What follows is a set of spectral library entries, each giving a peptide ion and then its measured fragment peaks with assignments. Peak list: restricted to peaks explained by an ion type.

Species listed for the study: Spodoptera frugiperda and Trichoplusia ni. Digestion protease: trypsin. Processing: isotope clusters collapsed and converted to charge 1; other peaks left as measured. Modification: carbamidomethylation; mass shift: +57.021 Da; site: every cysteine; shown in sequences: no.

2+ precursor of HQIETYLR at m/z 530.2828
136.08 2 imm Y
175.12 10 y1+
248.11 4 b2-H2O+
249.10 15 b2-NH3+
266.12 27 b2+
271.18 2 y2-NH3+
361.20 2 b3-H2O+
379.21 5 b3+
451.27 2 y3+
452.75 7 y7-H2O++
461.75 1 y7++
552.31 10 y4+
663.35 2 y5-H2O+
681.36 25 y5+
794.44 89 y6+
885.45 1 b7+
904.49 9 y7-H2O+
905.47 8 y7-NH3+
922.50 70 y7+
1059.56 100 prec+
How sure: almost certain, 99%